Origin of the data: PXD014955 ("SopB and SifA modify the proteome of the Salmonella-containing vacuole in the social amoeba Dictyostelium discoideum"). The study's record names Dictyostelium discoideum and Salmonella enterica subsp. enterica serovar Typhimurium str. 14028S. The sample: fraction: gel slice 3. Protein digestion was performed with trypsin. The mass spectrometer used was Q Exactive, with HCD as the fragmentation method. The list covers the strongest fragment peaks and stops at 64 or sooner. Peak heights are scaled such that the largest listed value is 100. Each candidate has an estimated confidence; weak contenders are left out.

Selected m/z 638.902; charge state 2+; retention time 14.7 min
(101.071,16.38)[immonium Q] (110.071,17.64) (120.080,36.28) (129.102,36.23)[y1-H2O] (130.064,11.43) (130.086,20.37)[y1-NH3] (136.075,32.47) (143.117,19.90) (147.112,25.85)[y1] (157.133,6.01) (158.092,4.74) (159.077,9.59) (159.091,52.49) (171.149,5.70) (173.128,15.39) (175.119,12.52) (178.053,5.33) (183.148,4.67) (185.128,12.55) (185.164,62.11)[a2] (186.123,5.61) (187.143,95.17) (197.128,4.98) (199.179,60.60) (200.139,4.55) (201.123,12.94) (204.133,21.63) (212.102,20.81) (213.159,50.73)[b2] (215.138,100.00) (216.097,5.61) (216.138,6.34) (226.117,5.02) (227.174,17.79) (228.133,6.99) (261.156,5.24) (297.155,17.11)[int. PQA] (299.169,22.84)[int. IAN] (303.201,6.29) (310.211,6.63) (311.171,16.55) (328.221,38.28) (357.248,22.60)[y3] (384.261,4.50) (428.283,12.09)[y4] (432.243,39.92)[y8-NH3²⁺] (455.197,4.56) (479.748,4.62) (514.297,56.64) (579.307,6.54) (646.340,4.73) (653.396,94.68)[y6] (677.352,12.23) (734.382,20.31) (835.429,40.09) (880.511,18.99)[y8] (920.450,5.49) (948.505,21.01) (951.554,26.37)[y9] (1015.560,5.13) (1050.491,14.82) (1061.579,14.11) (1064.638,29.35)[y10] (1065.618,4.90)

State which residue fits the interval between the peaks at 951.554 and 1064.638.
Delta = 113.084; match: leucine or isoleucine (L/I) (residue mass 113.084).

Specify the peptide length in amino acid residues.
Residue count: 12.

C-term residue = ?
Lysine (K)

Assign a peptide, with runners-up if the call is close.
IVIANIPQAPIK
Assignment confidence: 99%
Other possibilities: n/a

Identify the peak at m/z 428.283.
m/z 428.283 is due to y4, that is, the last 4 residues (APIK), charge 1+.

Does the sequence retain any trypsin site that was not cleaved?
No.